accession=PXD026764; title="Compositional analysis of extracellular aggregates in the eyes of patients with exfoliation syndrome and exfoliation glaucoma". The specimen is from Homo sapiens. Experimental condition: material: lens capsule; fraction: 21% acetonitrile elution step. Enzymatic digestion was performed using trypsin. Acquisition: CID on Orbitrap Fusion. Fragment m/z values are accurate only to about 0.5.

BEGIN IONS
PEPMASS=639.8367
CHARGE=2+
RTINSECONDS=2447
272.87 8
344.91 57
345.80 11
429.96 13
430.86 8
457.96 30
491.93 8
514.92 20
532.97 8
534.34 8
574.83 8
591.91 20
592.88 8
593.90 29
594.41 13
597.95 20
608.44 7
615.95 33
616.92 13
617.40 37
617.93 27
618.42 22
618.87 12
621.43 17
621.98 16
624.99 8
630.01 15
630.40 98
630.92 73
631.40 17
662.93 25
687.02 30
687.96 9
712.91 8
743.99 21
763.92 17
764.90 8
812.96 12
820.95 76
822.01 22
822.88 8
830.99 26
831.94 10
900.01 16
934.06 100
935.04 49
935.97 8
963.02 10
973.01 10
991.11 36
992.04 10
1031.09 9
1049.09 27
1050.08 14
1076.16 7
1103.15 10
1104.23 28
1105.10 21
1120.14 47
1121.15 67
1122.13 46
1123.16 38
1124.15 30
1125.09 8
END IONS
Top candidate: [TMT6plex]-DLGTAGSC[Carbamidomethyl]LR
Conf.: 99%
Modifications: a TMT 6/10/11-plex tag on the N-terminus and carbamidomethylation on C8
Mass error: -1.0 ppm
Share of listed intensity explained: 55%
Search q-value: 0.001
Neutral mass: 1277.659 Da
Order not fixed by the main ion series: none
Peak identities: y5 (591.91), y6 (662.93), y7 (763.92), y8 (820.95), y9 (934.06), b1 (344.91), b2 (457.96), b3 (514.92), b4 (615.95), b5 (687.02), b6 (743.99), b7 (830.99), b8 (991.11), b9 (1104.23), y5-17 (574.83), b4-18 (597.95), b7-18 (812.96), b8-18 (973.01), a9 (1076.16), a2 or y3-18 (429.96), precursor-18^2 (630.40), y5+i (592.88), b4+i (616.92), b5+i (687.96), y7+i (764.90), y8+i (822.01), b7+i (831.94), y9+i (935.04), b8+i (992.04), b9+i (1105.10)